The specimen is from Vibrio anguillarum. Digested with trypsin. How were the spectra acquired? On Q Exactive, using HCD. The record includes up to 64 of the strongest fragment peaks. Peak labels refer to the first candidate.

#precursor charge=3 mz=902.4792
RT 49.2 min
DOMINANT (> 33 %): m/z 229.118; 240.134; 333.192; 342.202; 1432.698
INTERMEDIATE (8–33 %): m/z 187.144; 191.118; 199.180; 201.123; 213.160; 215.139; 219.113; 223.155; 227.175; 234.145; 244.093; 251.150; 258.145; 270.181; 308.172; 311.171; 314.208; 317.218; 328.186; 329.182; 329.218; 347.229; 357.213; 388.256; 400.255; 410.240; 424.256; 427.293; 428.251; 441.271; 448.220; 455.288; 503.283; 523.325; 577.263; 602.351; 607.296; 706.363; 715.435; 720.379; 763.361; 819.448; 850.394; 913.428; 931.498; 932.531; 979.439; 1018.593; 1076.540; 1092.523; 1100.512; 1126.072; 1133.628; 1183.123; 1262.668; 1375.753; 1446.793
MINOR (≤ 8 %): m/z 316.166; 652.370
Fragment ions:
* 333.192 = y2
* 448.220 = y3
* 577.263 = y4
* 763.361 = y6
* 850.394 = y7
* 979.439 = y8
* 1092.523 = y9
* 1432.698 = y13
* 1076.540 = y20^2+
* 1126.072 = y21^2+
* 229.118 = b2
* 342.202 = b3
* 455.288 = b4
* 316.166 = y2-NH3
* 201.123 = a2
* 314.208 = a3
* 427.293 = a4
* 308.172 = int(GIH)
* 357.213 = int(GSVL)
* 441.271 = int(DILV)
First choice: LDILVNNAGIHIPGSVLESSVEDWK
Estimated confidence: 99%
Elemental formula: C121H193N31O39
Matched intensity: 41%